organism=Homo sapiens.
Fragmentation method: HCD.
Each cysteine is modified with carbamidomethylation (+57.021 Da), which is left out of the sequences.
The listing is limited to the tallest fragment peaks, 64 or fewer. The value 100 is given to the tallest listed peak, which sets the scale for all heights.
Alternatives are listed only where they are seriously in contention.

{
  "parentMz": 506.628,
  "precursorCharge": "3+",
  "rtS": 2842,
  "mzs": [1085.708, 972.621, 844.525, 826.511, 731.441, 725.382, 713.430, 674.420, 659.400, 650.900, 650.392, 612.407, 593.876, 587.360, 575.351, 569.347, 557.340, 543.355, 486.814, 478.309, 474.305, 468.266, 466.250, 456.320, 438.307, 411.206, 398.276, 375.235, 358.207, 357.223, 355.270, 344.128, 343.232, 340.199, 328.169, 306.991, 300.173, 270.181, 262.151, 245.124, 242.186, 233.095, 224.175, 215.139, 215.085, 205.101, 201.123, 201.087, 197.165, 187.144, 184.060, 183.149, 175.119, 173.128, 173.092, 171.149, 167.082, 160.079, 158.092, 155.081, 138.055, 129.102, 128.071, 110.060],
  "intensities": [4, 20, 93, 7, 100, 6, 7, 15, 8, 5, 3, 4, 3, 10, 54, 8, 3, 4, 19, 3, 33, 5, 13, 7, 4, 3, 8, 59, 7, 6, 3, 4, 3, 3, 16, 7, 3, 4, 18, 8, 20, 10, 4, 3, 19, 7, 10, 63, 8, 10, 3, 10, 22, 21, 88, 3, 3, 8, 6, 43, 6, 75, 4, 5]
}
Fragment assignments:
mz,ion
175.119,y1 +R
262.151,y2 +S
375.235,y3 +L
474.305,y4 +V
575.351,y5 +T
674.420,y6 +V
731.441,y7 +G
844.525,y8 +L
972.621,y9 +K
486.814,y9^2
158.092,y1-NH3
245.124,y2-NH3
357.223,y3-H2O
358.207,y3-NH3
557.340,y5-H2O
713.430,y7-H2O
826.511,y8-H2O
173.128,internal VT-CO
201.123,internal VT
242.186,internal KL
270.181,internal LGV
398.276,internal KLGV
Likeliest peptide: (+42.01)-PYGVSKLGVTVLSR (near certain, 99%)
Formula: C69H116N18O20 | Theoretical neutral mass: 1516.8613 Da | Matched intensity: 52% | Taxon: Homo sapiens | Order not shown by the fragments: P1-S5